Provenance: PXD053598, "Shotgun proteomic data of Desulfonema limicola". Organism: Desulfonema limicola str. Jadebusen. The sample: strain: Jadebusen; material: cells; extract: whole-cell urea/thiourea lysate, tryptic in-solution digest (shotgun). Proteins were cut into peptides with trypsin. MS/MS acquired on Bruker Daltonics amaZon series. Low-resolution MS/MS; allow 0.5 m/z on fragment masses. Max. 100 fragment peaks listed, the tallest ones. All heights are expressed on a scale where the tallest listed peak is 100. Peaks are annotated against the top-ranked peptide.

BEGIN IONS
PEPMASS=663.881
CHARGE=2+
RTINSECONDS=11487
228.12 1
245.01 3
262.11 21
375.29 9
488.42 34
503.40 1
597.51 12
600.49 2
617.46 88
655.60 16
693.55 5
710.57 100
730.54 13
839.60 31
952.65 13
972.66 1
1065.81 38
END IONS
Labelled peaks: 262.11 = y2 +NE; 375.29 = y3 +I; 488.42 = y4 +I; 617.46 = y5 +E; 730.54 = y6 +L; 597.51 = b5; 710.57 = b6 +L; 839.60 = b7 +E; 952.65 = b8 +I; 1065.81 = b9 +I; 245.01 = y2-NH3; 600.49 = y5-NH3; 693.55 = b6-NH3
Top candidate: NLQQLLEIINE, confident, 99%
Mods: none | Molecular formula: C58H99N15O20 | Intensity explained: 95% | Bonds covered: 5 of 10 | Source protein: Uncharacterized protein (dnl_28460, A0A975B8D1) | Species: Desulfonema limicola | Observed mass: 1325.747 Da | Stretches of unproven order: N1-L5, N10-E11